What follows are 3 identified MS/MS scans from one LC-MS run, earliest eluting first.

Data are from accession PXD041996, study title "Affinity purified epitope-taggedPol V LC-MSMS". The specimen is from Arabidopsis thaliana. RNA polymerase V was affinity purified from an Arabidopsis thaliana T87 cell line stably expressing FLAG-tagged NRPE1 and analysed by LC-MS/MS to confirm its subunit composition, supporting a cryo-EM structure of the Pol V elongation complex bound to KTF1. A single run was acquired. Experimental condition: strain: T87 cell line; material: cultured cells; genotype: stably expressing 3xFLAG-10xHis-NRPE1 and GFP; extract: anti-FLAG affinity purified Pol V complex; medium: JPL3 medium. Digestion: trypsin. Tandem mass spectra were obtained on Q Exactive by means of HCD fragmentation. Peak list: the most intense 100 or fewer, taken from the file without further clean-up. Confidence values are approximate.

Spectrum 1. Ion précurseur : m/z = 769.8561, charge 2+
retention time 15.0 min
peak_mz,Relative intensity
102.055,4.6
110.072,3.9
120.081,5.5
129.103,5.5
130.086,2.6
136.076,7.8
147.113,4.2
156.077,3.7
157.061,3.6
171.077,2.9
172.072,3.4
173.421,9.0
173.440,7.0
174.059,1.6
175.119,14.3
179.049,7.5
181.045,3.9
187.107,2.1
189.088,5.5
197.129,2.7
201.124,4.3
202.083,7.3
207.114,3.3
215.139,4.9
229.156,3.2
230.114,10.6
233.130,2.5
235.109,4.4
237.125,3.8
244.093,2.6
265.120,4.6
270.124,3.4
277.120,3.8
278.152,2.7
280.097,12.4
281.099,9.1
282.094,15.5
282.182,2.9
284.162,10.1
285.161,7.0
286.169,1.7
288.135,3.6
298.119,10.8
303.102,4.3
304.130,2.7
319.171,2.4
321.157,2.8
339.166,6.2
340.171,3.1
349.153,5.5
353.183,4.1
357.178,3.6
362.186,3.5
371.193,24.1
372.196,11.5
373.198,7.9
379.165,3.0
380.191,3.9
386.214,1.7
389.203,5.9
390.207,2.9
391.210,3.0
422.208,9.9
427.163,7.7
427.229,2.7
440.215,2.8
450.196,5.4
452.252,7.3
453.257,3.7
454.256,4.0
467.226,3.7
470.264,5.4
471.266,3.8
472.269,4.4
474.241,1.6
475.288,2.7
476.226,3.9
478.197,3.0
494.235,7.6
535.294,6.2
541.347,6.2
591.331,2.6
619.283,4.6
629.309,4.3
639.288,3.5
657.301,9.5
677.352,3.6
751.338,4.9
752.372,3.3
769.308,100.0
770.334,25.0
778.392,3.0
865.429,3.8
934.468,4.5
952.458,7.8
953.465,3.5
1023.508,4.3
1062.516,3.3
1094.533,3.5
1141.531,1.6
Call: EWEAASSTSDNTIK [0.90]
Cleavages seen: 8 of 13 | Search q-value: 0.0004
Annotated peaks:
102.055	a1
129.103	y1-H2O
130.086	y1-NH3
147.113	y1
288.135	a2
298.119	b2-H2O
427.163	b3-H2O
475.288	y4
677.352	y6
778.392	y7
865.429	y8
952.458	y9
953.465	y9 iso1
1023.508	y10
1094.533	y11

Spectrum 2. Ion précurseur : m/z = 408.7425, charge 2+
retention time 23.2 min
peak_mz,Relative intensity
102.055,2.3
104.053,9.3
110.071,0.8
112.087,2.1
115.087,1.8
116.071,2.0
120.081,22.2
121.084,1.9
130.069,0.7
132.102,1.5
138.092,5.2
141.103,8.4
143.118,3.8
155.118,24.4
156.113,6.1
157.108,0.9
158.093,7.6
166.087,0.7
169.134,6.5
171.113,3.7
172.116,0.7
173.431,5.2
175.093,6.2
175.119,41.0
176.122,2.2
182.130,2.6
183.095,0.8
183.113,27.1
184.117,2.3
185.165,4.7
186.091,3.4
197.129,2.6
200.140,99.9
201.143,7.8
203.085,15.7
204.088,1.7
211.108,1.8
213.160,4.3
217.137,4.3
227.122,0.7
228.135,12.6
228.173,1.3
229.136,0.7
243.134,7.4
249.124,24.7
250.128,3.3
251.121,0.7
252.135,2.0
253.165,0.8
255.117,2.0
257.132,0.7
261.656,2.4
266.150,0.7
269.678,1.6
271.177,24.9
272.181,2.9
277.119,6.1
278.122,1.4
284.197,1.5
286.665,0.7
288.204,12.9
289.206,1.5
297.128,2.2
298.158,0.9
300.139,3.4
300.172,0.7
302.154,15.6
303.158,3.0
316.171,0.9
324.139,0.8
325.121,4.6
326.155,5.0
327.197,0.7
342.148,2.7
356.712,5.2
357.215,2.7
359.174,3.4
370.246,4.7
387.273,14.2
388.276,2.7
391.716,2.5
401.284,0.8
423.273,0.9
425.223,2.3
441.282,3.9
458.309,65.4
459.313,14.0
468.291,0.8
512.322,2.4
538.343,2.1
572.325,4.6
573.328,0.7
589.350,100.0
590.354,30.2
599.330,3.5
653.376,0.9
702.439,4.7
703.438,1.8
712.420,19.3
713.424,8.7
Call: NLMAVLR [0.99]
Cleavages seen: 6 of 6 | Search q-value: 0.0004
Annotated peaks:
104.053	imm. M
112.087	imm. R-NH3
143.118	internal-AV-CO
157.108	y1-H2O
158.093	y1-NH3
171.113	internal-AV
172.116	internal-AV iso1
175.119	y1
176.122	y1 iso1
185.165	internal-VL-CO
200.140	a2
201.143	a2 iso1
203.085	internal-MA
204.088	internal-MA iso1
211.108	b2-NH3
213.160	internal-VL
228.135	b2
229.136	b2 iso1
271.177	y2-NH3
272.181	y2-NH3 iso1
284.197	internal-AVL
286.665	y5-NH3^2+
288.204	y2
289.206	y2 iso1
302.154	internal-MAV
303.158	internal-MAV iso1
316.171	internal-LMA
342.148	b3-NH3
359.174	b3
370.246	y3-NH3
387.273	y3
388.276	y3 iso1
441.282	y4-NH3
458.309	y4
459.313	y4 iso1
572.325	y5-NH3
573.328	y5-NH3 iso1
589.350	y5
590.354	y5 iso1
702.439	y6
703.438	y6 iso1

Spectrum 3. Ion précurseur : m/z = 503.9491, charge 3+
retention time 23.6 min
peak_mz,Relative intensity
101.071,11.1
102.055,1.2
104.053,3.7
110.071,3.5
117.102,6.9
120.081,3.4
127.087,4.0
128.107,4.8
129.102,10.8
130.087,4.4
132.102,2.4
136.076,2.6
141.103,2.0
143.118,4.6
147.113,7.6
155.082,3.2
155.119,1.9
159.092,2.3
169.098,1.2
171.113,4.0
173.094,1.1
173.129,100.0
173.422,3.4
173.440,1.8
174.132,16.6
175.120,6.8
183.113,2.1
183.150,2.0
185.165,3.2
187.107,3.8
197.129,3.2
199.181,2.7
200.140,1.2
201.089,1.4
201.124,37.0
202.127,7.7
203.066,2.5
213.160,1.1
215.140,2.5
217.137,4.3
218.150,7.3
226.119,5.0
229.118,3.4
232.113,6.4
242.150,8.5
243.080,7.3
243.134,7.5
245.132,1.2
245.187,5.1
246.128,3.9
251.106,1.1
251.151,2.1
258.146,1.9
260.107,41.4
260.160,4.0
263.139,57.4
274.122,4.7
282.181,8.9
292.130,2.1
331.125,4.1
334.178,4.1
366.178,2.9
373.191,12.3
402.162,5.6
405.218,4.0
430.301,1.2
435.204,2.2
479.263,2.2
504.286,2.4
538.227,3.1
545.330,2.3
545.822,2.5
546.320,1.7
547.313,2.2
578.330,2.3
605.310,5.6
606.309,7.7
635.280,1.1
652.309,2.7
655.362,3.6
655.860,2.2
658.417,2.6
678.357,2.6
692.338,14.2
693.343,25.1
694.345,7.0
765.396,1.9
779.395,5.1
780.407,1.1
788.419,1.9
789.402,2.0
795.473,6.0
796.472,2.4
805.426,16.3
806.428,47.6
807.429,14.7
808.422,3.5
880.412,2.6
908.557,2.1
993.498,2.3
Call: TVSDQAIHLDLVAK [0.99]
Cleavages seen: 8 of 13 | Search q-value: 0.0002
Annotated peaks:
101.071	imm. Q
110.071	imm. H
129.102	y1-H2O
130.087	y1-NH3
147.113	y1
173.129	a2
174.132	a2 iso1
183.113	b2-H2O
200.140	y2-H2O
201.124	b2
202.127	b2 iso1
218.150	y2
260.160	a3
331.125	internal-SDQ
366.178	internal-HLD
402.162	internal-SDQA
430.301	y4
479.263	internal-IHLD
545.330	y5
545.822	y10-NH3^2+
546.320	y10-NH3^2+ iso1
655.362	y12^2+
655.860	y12^2+ iso1
658.417	y6
795.473	y7
796.472	y7 iso1
908.557	y8